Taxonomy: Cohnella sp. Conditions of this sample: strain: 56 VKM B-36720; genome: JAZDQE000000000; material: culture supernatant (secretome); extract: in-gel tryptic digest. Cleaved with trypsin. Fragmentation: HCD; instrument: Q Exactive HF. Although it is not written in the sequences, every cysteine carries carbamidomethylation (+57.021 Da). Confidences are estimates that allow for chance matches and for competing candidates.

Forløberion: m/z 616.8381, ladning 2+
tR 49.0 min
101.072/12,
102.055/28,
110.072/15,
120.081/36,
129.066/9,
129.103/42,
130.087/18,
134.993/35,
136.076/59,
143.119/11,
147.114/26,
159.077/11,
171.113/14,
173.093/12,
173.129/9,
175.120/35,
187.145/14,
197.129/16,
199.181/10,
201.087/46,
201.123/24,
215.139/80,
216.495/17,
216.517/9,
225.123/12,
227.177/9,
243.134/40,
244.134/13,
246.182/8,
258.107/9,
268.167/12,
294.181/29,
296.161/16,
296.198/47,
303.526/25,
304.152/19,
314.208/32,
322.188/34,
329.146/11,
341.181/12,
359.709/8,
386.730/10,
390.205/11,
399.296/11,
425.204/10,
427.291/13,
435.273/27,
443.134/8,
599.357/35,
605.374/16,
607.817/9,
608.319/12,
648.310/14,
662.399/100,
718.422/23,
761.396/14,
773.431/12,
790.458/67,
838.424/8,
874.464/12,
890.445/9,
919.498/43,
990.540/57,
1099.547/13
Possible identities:
1. ELAEQGGIIFR, 99%
Mods: none
Molecular formula: C55H89N15O17
Backbone bonds with an ion: 8 of 10
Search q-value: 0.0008
Protein: ABC transporter substrate-binding protein (KB449_24350, A0ABT6TN02)
Position in protein: 200-210
Matched peaks:
101.072	Q immonium
102.055	a1
120.081	F immonium
143.119	internal GI-CO
171.113	internal GI
173.093	internal AE-CO
175.120	y1
199.181	internal II-CO
201.087	internal AE
215.139	a2
225.123	b2-H2O
227.177	internal II
243.134	b2
258.107	internal EQ
296.161	b3-H2O
322.188	y2
329.146	internal AEQ
425.204	b4-H2O
435.273	y3
605.374	y5
608.319	prec-NH3^2
662.399	y6
773.431	y7-NH3
790.458	y7
919.498	y8
990.540	y9